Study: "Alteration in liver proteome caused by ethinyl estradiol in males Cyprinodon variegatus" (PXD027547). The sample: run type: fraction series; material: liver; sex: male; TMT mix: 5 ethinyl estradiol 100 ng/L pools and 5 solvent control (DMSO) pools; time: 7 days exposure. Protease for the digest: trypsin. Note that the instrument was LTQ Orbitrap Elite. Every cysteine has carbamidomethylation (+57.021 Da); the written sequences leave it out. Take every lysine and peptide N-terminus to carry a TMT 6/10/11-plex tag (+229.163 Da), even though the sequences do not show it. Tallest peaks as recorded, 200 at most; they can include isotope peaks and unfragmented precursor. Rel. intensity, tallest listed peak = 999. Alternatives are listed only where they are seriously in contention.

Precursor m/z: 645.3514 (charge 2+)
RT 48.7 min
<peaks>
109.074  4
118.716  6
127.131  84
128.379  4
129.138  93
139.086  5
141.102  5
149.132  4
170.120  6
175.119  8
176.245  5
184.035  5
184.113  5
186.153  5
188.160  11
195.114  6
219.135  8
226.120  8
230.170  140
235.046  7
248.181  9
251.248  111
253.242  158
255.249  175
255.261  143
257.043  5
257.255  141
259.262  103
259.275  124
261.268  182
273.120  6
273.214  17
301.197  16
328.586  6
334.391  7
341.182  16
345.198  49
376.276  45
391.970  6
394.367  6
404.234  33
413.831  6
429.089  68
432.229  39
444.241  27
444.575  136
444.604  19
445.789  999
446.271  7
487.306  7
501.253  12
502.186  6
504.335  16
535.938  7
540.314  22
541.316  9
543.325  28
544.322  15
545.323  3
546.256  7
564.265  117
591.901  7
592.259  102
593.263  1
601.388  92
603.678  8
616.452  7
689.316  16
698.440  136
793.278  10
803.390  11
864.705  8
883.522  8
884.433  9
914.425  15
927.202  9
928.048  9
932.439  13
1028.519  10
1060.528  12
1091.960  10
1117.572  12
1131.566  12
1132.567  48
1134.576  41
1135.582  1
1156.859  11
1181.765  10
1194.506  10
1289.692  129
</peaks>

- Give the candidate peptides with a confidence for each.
  DSCPPQK
Assignment confidence: 0.99

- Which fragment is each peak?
  tag reporter at 127.131, tag reporter at 129.138, tag ion at 230.170, b1 at 345.198, y1 at 376.276, a2 at 404.234, b2 at 432.229, y2-NH3 at 487.306, y2 at 504.335, a3 at 564.265, b3 at 592.259, b3 13C at 593.263, y3 at 601.388, b4 at 689.316, y4 at 698.440, b6 at 914.425, precursor at 1289.692

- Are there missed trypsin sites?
  None were missed.

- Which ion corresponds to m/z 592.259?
  m/z 592.259 corresponds to b3, i.e. the first 3 residues (DSC), charge 1+.